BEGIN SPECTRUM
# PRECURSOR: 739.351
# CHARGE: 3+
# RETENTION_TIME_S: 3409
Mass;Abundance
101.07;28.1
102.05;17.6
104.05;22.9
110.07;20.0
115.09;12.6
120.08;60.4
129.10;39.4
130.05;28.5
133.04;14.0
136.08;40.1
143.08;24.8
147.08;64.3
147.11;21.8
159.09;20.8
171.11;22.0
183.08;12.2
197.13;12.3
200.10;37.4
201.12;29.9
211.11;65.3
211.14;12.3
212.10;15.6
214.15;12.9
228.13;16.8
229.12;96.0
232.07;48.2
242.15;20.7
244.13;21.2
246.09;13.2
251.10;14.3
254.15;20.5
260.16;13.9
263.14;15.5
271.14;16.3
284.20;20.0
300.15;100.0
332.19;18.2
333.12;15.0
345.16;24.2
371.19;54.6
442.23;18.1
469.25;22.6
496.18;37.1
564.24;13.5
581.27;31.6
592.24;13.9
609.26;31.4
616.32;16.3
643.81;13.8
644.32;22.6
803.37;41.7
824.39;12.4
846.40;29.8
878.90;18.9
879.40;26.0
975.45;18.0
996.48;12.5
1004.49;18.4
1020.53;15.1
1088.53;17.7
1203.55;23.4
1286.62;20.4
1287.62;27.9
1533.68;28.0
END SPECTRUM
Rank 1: [+42.0106]-SVAAAQLSNEDLETEFHNAK
How sure: confident
Modified residues: acetylation on the N-terminus
Formula: C94H146N26O36
Calculated mass: 2215.0393 Da
From protein: Radial spoke head protein 4 homolog A-like (LOC116302714, A0A6P8IN16)
Location: 2-21
Precursor neutral mass: 2215.031 Da
Residues whose order the peaks leave open: Q6-L7, S8-E10, T14-E15, N18-A19
Ion assignments: 147.11 y1 | 332.19 y3 | 469.25 y4 | 616.32 y5 | 846.40 y7 | 975.45 y8 | 1088.53 y9 | 1203.55 y10 | 1533.68 y13 | 130.05 b1 | 229.12 b2 | 300.15 b3 | 371.19 b4 | 442.23 b5 | 129.10 y1-H2O | 878.90 y15-H2O 2+ | 879.40 y15-NH3 2+ | 211.11 b2-H2O | 102.05 a1 | 201.12 a2 | 115.09 internal-AA-CO | 143.08 internal-AA | 171.11 internal-VA | 200.10 internal-AQ | 214.15 internal-QL-CO | 242.15 internal-QL | 271.14 internal-AAQ | 101.07 imm. Q | 110.07 imm. H | 120.08 imm. F

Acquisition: The material is from Actinia fragacea. Sample details: extract: SDT buffer protein extract, trypsin digest. Proteins were cut into peptides with trypsin. Acquisition was done on Q Exactive HF.